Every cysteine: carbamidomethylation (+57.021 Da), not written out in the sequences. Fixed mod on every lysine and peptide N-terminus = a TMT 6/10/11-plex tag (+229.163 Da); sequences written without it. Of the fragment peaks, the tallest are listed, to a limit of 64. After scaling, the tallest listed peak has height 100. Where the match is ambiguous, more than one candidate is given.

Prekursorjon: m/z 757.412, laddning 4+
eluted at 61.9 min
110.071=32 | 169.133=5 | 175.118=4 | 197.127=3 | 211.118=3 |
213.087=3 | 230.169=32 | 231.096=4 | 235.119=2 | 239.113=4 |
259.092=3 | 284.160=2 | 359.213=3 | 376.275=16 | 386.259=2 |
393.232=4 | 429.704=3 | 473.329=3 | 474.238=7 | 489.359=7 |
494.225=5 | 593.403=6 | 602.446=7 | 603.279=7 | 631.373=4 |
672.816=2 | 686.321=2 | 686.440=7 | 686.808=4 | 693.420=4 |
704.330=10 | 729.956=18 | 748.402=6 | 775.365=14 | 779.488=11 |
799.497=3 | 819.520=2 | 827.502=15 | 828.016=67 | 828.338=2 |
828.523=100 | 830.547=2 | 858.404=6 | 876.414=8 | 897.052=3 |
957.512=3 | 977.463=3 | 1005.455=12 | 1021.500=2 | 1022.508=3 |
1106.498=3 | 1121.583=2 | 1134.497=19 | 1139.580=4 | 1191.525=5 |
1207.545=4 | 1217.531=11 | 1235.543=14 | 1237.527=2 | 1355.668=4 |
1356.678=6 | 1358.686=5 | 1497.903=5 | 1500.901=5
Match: EDETATEETHPVSWKPEIIK
Conf.: 99%
Mods: only the fixed ones | Elemental formula: C127[13C]12H219N28[15N]3O43 | Bond coverage: 17 of 19 | Protein: Pleiotropic regulator 1 (Plrg1, Q922V4) | Neutral mass: 3025.619 Da | Order taken from the database: K15-E17
Peak assignments:
- immonium H, 110.071
- int. PV-CO, 169.133
- int. PV, 197.127
- int. TH-CO, 211.118
- int. ET-H2O, 213.087
- tag ion, 230.169
- int. ET, 231.096
- int. HP, 235.119
- int. TH, 239.113
- int. EE, 259.092
- int. PVS, 284.160
- b1, 359.213
- y1, 376.275
- b2, 474.238
- y2, 489.359
- y6²⁺, 593.403
- y3, 602.446
- b3, 603.279
- int. SWK, 631.373
- b4-H2O, 686.321
- y7²⁺, 686.440
- b10²⁺, 686.808
- b4, 704.330
- y8²⁺, 729.956
- b5, 775.365
- y9²⁺, 779.488
- y10²⁺, 828.016
- y10²⁺+i, 828.523
- b6-H2O, 858.404
- b6, 876.414
- a7, 977.463
- b7, 1005.455
- a8, 1106.498
- b8, 1134.497
- b16-H2O²⁺, 1139.580
- a9, 1207.545
- b9-H2O, 1217.531
- b9, 1235.543

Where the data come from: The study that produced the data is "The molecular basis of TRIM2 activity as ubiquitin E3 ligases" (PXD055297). The study's record names Homo sapiens and Mus musculus. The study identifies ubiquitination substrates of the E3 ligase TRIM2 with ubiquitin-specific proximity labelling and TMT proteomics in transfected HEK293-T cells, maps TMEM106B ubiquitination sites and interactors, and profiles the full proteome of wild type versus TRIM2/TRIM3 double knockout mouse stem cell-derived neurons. Lysis, reduction/alkylation, SP3 trypsin digestion, TMT isobaric labelling, pooling, offline high pH reversed-phase fractionation; nanoLC C18 with DDA on Orbitrap Fusion Lumos, positive mode. Recorded for this sample: method: TMT isobaric labelling, high pH reversed-phase fractionation, nanoLC-MS/MS DDA; fraction: fraction 11. Proteins were cut into peptides with trypsin. The peptide ions were fragmented by HCD.